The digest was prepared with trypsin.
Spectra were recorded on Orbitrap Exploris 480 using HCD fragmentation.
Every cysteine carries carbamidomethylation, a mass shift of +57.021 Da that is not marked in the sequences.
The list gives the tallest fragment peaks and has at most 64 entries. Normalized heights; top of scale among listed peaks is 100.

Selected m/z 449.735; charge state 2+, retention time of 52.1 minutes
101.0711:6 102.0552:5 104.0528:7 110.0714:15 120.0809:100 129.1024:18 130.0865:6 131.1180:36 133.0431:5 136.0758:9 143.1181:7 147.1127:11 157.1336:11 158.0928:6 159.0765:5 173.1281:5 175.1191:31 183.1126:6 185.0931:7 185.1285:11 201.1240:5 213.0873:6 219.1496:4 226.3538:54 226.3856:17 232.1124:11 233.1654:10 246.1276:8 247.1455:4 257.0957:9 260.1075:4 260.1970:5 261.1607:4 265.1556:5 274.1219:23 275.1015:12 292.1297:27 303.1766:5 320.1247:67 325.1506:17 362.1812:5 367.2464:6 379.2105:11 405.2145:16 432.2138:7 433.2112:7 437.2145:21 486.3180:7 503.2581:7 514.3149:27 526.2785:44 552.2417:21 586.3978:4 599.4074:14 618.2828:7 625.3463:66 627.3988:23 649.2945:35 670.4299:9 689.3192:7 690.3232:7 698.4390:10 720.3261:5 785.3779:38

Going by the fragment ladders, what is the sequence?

The 2+ precursor ion, m/z 449.735, has neutral mass 897.455 Da.

For the y series, read from the C-terminus and start from water plus a proton (19.018):
y1 175.1191: +156.1013 = R
y3 379.2105: +204.0914 = possibly F + G
y4 526.2785: +147.0680 = F
y5 625.3463: +99.0678 = V
y6 785.3779: +160.0316 = C(+57.02)
MH+ exceeds the last y ion by 113.08, corresponding to L/I

That gives LCVF[204.0914 Da]R; these steps do not settle the rest. L is written for L/I.

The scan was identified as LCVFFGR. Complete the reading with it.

FG weighs 204.090, for the gap of 204.0914.
Its calculated mass is 897.453 Da, and the precursor gives 897.455.

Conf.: confident, 99%
Ions assigned:
ion	m/z
F immonium	120.0809
C(cam) immonium	133.0431
y(1)-NH3	158.0928
y(1)	175.1191
a(2)	246.1276
b(2)	274.1219
y(3)-NH3	362.1812
y(3)	379.2105
y(4)	526.2785
y(5)	625.3463
y(6)	785.3779